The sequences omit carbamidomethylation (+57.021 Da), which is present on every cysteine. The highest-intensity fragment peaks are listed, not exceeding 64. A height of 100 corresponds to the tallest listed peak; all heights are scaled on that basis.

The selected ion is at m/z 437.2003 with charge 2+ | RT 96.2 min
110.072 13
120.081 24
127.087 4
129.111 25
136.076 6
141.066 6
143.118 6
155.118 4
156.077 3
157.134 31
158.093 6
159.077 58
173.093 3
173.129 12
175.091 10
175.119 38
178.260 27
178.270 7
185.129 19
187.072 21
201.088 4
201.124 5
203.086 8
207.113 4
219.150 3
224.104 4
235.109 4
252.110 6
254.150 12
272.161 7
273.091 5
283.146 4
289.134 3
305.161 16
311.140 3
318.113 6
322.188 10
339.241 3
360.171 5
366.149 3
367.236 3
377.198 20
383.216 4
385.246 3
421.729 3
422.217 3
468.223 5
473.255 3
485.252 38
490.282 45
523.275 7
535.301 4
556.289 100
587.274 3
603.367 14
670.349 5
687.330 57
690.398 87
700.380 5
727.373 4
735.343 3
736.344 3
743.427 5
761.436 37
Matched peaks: 175.119 [y1+], 322.188 [y2+], 485.252 [y3+], 556.289 [y4+], 687.330 [y5+], 187.072 [b2+], 318.113 [b3+], 158.093 [y1-NH3+], 305.161 [y2-NH3+], 468.223 [y3-NH3+], 159.077 [a2+], 175.091 [internal AM-CO], 203.086 [internal AM], 207.113 [internal AY-CO], 235.109 [internal AY], 283.146 [internal YF-CO], 311.140 [internal YF], 366.149 [internal MAY], 120.081 [F immonium], 136.076 [Y immonium]
Proposed peptides:
  DAMAYFR, 0.98
Monoisotopic mass: 872.3851 Da
Error: +1.1 ppm
Cleavages seen: 5 of 6
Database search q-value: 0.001
Protein: DNA 3'-5' helicase (uvrD2, Q2K6E9)
Residues: 430-436
Species: Rhizobium etli
Neutral mass: 872.386 Da
Order taken from the database: D1-A2
Another precursor seems to contribute: LASIIAMR, charge 2, m/z 437.76; its peaks: 185.129 [b2+], 272.161 [b3+], 377.198 [y3+], 385.246 [b4+], 490.282 [y4+], 603.367 [y5+], 690.398 [y6+], 761.436 [y7+]

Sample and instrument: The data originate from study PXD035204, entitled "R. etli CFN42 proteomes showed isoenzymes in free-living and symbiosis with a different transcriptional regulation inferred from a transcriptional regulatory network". The biological material was derived from Rhizobium etli CFN 42. Protein digestion was performed with trypsin. Which instrument and fragmentation? LTQ and HCD.